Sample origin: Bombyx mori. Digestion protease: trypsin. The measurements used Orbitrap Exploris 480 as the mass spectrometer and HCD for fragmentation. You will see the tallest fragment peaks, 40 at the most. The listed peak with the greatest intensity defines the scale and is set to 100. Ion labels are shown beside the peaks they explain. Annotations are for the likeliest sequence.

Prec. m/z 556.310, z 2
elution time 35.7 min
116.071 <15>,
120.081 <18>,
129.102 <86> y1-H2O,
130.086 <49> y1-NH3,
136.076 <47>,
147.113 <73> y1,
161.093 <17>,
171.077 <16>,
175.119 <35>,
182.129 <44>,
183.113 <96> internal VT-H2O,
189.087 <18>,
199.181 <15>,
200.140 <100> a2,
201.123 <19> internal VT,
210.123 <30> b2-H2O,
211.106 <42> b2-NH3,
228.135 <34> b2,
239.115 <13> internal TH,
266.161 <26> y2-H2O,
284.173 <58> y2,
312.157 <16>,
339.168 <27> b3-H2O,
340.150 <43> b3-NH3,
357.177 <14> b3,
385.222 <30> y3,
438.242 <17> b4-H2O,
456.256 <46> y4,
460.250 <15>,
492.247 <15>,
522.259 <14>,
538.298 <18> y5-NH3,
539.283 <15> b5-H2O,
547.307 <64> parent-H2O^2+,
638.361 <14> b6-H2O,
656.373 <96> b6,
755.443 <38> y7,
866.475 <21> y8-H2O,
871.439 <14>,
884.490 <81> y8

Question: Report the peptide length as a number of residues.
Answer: Residues: 10.

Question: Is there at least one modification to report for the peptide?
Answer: Modifications to report: none.

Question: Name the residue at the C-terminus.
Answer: Lysine, i.e. K.

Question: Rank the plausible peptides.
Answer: QVEVTVATHK (99%)

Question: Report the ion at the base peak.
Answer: For m/z 200.140, the assignment is a2: the first 2 residues (QV), charge 1+, minus CO.

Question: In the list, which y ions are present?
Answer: y1, y2, y3, y4, y7 and y8.